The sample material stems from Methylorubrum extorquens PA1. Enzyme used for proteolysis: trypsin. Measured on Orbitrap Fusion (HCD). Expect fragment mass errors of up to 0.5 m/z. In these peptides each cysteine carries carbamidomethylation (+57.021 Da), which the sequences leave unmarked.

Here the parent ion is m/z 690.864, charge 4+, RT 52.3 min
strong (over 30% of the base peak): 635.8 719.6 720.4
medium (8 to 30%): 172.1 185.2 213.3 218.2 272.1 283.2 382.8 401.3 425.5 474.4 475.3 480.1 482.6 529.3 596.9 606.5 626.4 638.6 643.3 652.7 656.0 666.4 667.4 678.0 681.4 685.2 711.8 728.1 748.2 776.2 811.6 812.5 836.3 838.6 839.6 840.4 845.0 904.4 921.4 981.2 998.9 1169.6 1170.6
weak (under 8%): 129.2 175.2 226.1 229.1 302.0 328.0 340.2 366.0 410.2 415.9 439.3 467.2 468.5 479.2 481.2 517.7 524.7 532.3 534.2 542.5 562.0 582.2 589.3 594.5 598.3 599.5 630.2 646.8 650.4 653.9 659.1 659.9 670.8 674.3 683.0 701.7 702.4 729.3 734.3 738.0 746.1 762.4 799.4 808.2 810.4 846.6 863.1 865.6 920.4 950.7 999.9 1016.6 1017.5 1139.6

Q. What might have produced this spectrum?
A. STLVNTLAGPGQALPQETGGIREHDAK, probability 0.99

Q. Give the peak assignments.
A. 719.6: y13²⁺; 635.8: y18³⁺; 839.6: b17²⁺ or b9-H2O; 811.6: y15²⁺; 596.9: b13-H2O²⁺; 981.2: y19²⁺; 218.2: y2; 480.1: y13³⁺; 401.3: b4; 776.2: y14²⁺; 904.4: y17²⁺; 302.0: b3; 1139.6: b12; 1016.6: y20²⁺; 598.3: b6-H2O

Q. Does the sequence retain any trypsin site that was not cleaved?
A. 1 found, after R22.

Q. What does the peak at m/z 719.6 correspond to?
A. Ion y13²⁺ is the peak at m/z 719.6: the last 13 residues (PQETGGIREHDAK), charge 2+.

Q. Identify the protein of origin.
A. Small ribosomal subunit biogenesis GTPase RsgA (rsgA, A0AAX3WJV6), residues 210 to 236.

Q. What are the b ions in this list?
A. b3, b4 and b12.